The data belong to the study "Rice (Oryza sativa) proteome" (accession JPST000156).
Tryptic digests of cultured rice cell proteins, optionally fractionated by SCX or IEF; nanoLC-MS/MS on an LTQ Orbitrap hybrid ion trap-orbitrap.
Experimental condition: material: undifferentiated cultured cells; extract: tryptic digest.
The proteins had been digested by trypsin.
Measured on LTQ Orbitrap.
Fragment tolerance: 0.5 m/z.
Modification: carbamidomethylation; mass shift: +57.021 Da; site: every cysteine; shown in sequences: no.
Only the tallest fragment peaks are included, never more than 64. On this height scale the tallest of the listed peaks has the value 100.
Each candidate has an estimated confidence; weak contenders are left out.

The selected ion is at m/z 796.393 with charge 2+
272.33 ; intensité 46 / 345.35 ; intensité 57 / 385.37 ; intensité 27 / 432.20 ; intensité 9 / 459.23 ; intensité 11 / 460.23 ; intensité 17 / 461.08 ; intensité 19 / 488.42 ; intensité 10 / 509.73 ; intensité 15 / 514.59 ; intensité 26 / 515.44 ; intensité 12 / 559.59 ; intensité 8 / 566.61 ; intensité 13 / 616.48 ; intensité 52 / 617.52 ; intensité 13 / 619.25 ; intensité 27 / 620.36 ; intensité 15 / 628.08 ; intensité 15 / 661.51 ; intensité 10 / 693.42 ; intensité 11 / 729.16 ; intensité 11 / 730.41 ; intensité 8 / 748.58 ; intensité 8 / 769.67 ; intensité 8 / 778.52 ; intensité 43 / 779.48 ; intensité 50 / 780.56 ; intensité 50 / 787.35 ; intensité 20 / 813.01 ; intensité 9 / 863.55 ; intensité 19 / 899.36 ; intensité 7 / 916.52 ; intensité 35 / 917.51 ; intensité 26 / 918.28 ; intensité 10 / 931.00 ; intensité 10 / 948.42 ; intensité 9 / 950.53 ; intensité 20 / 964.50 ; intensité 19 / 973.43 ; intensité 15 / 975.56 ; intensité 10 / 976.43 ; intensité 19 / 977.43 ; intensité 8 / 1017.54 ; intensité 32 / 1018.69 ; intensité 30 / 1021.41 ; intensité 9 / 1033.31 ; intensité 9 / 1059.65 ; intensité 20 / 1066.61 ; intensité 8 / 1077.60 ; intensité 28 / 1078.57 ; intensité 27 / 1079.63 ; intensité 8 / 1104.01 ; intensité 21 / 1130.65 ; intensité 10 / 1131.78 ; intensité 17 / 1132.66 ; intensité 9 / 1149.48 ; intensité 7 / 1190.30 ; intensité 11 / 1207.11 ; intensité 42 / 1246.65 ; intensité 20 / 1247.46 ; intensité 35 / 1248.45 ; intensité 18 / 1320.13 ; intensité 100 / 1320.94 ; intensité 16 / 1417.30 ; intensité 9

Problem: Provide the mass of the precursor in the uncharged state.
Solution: 1590.771 Da, obtained as 2 × (m/z − 1.00728).

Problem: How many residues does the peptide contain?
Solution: 13 amino acid residues.

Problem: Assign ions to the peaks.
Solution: y_2+ +PR at 272.33 | y_3+ +L at 385.37 | y_4+ +E at 514.59 | y_5+ +F at 661.51 | y_6+ +S at 748.58 | y_7+ +D at 863.55 | y_8+ +T at 964.50 | y_9+ +L at 1077.60 | y_6-H2O+ at 730.41 | y_9-H2O+ at 1059.65 | p-H2O++ at 787.35

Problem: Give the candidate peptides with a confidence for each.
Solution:
- [+42.0106]-MNNLLTDSFELPR	0.99

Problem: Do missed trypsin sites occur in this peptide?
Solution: It has none.